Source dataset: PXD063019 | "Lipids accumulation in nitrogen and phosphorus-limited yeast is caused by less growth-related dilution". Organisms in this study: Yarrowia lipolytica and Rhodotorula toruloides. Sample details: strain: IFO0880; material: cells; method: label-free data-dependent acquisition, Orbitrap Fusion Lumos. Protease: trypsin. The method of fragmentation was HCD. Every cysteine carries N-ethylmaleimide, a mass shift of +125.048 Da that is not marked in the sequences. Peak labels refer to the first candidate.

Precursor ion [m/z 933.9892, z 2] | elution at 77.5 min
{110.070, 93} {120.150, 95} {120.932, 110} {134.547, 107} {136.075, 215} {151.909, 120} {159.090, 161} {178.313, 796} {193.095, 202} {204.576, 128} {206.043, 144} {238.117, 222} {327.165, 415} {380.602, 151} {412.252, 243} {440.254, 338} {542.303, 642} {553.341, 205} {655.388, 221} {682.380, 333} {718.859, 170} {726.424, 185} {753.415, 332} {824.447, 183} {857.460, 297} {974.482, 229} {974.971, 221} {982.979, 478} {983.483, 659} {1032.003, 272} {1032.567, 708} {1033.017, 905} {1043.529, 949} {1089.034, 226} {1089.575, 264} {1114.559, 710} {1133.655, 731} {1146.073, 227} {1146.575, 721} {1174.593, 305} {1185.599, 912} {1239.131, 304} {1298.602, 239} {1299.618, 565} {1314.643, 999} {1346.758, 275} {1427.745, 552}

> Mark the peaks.
  542.30 y5
  655.39 y6
  726.42 y7
  857.46 y8
  1043.53 y10
  1114.56 y11
  1185.60 y12
  1314.64 y13
  1427.75 y14
  327.17 b4
  440.25 b5
  553.34 b6
  682.38 b7
  753.42 b8
  824.45 b9
  238.12 b3-H2O
  412.25 a5

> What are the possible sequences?
PSAALLEAAGEMALPAAQR 99%